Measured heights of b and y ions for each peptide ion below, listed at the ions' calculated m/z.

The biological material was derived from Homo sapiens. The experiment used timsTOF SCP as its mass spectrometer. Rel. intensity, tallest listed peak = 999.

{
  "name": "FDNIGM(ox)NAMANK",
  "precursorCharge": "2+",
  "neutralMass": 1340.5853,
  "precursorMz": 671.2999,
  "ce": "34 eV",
  "MZ": [261.156, 263.103, 332.193, 377.146, 463.233, 490.230, 534.270, 547.251, 648.313, 694.286, 795.349, 852.370, 879.367, 965.454, 1010.407, 1194.524],
  "i": [120, 355, 664, 999, 450, 370, 325, 564, 390, 425, 260, 569, 569, 180, 190, 255],
  "assignment": ["y2", "b2", "y3", "b3", "y4", "b4", "y5", "b5", "y6", "b6", "y7", "y8", "b8", "y9", "b9", "y11"]
}

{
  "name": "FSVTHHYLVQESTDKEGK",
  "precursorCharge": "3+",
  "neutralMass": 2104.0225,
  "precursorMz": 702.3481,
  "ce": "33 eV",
  "MZ": [447.214, 572.283, 822.886, 886.934, 979.484, 979.966],
  "i": [292, 692, 599, 99, 999, 524],
  "assignment": ["y8++", "b5", "b14++", "b15++", "y17++", "b17++"]
}

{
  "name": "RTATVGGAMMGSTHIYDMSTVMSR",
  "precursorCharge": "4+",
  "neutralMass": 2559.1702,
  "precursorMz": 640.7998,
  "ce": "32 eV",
  "MZ": [258.156, 265.158, 322.180, 393.191, 423.219, 430.241, 492.260, 529.309, 545.239, 586.331, 593.308, 643.352, 670.310, 679.819, 680.340, 714.389, 736.361, 764.350, 792.861, 811.380, 845.430, 858.381, 875.406, 923.901, 926.407, 976.470, 984.442, 987.931, 1016.441, 1089.470, 1202.542],
  "i": [343, 267, 439, 412, 351, 133, 328, 221, 202, 366, 107, 705, 328, 408, 480, 423, 389, 629, 999, 103, 202, 454, 229, 370, 187, 122, 595, 343, 244, 156, 248],
  "assignment": ["b2", "b5++", "b7++", "y3", "b9++", "b4", "y4", "b5", "y9++", "b6", "y5", "b7", "y11++", "b14++", "y6", "b8", "b15++", "y13++", "y14++", "y7", "b9", "y15++", "b17++", "y16++", "y8", "b10", "b19++", "y18++", "y19++", "y9", "y23++"]
}

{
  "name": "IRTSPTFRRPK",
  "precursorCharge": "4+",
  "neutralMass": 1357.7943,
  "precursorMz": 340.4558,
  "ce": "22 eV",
  "MZ": [352.222, 371.240, 402.746, 451.272, 458.272, 494.788, 545.312],
  "i": [765, 68, 537, 999, 426, 506, 185],
  "assignment": ["y5++", "b3", "y6++", "y7++", "b4", "y8++", "y9++"]
}

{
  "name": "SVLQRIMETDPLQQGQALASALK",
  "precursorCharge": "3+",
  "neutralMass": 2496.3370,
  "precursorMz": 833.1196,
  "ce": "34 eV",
  "MZ": [418.266, 557.814, 584.352, 602.387, 635.827, 662.883, 673.424, 697.436, 756.398, 801.483, 820.427, 848.938, 858.504, 957.519, 986.563, 1058.566, 1173.593],
  "i": [641, 932, 679, 425, 671, 999, 365, 522, 932, 432, 835, 701, 82, 67, 298, 425, 768],
  "assignment": ["y4", "y11++", "b5", "y6", "b11++", "y13++", "y7", "b6", "b13++", "y8", "b14++", "b15++", "y9", "b8", "y10", "b9", "b10"]
}

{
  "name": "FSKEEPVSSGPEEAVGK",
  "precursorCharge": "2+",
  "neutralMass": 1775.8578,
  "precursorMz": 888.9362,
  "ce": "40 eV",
  "MZ": [303.203, 363.203, 374.240, 492.245, 621.288, 729.378, 786.399, 817.409, 873.431, 904.441, 960.463, 991.473, 1048.495, 1156.584],
  "i": [723, 447, 512, 341, 999, 206, 482, 402, 482, 246, 427, 281, 151, 115],
  "assignment": ["y3", "b3", "y4", "b4", "b5", "y7", "y8", "b7", "y9", "b8", "y10", "b9", "b10", "y12"]
}

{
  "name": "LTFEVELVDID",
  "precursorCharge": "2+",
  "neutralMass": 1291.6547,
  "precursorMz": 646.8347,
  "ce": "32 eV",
  "MZ": [247.129, 362.156, 491.250, 590.318, 719.361, 832.445, 931.513, 1046.540],
  "i": [612, 873, 900, 819, 414, 999, 675, 585],
  "assignment": ["y2", "y3", "b4", "b5", "b6", "b7", "b8", "b9"]
}

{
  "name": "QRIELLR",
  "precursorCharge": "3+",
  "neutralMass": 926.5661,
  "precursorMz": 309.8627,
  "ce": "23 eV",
  "MZ": [285.167, 288.203, 401.287, 527.294, 530.330, 643.414],
  "i": [938, 686, 817, 487, 487, 999],
  "assignment": ["b2", "y2", "y3", "b4", "y4", "y5"]
}